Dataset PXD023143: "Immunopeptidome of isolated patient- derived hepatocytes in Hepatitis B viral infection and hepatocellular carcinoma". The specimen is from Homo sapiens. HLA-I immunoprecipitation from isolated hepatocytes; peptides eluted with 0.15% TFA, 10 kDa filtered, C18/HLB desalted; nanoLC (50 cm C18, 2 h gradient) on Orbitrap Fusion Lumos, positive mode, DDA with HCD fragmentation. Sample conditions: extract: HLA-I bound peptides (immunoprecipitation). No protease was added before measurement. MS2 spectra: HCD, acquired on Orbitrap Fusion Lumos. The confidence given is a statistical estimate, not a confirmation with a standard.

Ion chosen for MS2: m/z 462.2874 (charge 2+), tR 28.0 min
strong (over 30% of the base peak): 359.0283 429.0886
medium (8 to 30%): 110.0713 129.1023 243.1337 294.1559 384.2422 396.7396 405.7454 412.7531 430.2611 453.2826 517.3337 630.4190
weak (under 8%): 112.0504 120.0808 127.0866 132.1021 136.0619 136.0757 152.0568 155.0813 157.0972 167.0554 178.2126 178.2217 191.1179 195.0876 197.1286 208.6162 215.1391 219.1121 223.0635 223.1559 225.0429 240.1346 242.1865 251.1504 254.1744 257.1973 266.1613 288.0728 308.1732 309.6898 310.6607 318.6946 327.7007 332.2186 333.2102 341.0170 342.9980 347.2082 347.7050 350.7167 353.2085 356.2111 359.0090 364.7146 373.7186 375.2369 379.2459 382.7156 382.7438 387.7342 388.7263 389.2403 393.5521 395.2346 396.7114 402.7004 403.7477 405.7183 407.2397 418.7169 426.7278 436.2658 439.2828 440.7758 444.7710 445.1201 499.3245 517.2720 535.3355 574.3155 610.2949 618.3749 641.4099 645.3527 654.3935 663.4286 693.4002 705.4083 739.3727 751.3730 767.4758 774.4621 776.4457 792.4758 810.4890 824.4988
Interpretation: VGHLKKEL
Posterior probability: 0.99
Modified residues: none; Calculated mass: 922.5600 Da; Mass error: +0.3 ppm; Backbone bonds with an ion: 7 of 7; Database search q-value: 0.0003; Taxon: Homo sapiens; Precursor neutral mass: 922.560 Da; Order not shown by the fragments: none
Interpreted peaks: immonium H at 110.0713 | a2 at 129.1023 | y1 at 132.1021 | b2 at 157.0972 | y2-H2O at 243.1337 | a3 at 266.1613 | b3 at 294.1559 | GHL internal at 308.1732 | b6++ at 332.2186 | y6-H2O++ at 375.2369 | a4 at 379.2459 | y6++ at 384.2422 | b7-H2O++ at 387.7342 | y3 at 389.2403 | b7++ at 396.7396 | y7-H2O++ at 403.7477 | b4 at 407.2397 | y7++ at 412.7531 | GHLK internal at 436.2658 | precursor-H2O++ at 453.2826 | y4-H2O at 499.3245 | y4 at 517.3337 | b5 at 535.3355 | y5 at 630.4190 | b6 at 663.4286 | y6 at 767.4758 | b7-H2O at 774.4621 | b7 at 792.4758 | y7 at 824.4988